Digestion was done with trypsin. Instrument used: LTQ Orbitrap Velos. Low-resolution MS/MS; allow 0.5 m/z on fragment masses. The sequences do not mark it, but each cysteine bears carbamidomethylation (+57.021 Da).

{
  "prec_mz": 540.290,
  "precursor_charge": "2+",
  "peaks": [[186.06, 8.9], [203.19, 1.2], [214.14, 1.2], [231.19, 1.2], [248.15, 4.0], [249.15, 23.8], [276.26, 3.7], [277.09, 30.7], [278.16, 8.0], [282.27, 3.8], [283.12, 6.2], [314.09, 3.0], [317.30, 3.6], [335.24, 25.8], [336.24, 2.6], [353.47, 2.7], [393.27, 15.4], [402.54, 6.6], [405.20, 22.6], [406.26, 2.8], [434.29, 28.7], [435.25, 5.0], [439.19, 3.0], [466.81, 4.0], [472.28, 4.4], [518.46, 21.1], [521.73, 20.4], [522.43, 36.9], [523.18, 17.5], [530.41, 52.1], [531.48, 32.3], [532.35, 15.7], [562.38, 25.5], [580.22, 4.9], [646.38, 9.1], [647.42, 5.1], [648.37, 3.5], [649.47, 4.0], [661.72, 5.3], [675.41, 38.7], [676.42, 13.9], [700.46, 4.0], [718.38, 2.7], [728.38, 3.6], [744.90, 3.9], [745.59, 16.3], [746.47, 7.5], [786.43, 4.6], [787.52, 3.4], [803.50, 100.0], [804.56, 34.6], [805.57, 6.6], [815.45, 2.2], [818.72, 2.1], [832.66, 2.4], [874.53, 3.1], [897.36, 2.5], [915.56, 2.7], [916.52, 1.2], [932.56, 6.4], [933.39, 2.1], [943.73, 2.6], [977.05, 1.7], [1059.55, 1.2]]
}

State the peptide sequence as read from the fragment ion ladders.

Converting the precursor at m/z 540.290 (2+) to neutral mass gives 1078.565 Da.

y ladder (C-terminus first), start = water + proton (19.018):
y2 248.15: +229.13 = possibly D + N, or K/Q + T (order not shown)
y3 335.24: +87.09 = S
y4 434.29: +99.05 = V
y5 562.38: +128.09 = K/Q
y6 675.41: +113.03 = L/I
y7 803.50: +128.09 = K/Q
y8 932.56: +129.06 = E
From the end of the y ladder to the whole peptide (MH+): 147.01 = F

With a proton (1.007) as the starting point, the b ladder from the N-terminus reads:
b2 277.09: +276.08 = possibly E + F, or E + M(+15.99), or L/I + Y (order not shown)
b3 405.20: +128.11 = K/Q
b4 518.46: +113.26 = L/I
b5 646.38: +127.92 = K/Q
b6 745.59: +99.21 = V
Whole peptide (MH+, less water) minus the last b ion: 315.97 = possibly C(+57.02) + R (order not shown)

These steps get as far as FE(K/Q)L(K/Q)VS[gap 229.13], leaving the gaps open. L is written for L/I.

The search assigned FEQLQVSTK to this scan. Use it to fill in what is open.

TK accounts for the 229.13 gap (calc. 229.143).
Total: 1078.566 Da calculated, 1078.565 Da from the precursor.

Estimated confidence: near certain, 99%
Identified fragments:
248.15  y2
335.24  y3
434.29  y4
562.38  y5
675.41  y6
803.50  y7
932.56  y8
466.81  y8^2+
277.09  b2
405.20  b3
518.46  b4
646.38  b5
745.59  b6
231.19  y2-NH3
317.30  y3-H2O
786.43  y7-NH3
393.27  y7-H2O^2+
728.38  b6-NH3
815.45  b7-NH3
249.15  a2
406.26  b3 isotope
435.25  y4 isotope
647.42  b5 isotope
676.42  y6 isotope
746.47  b6 isotope
804.56  y7 isotope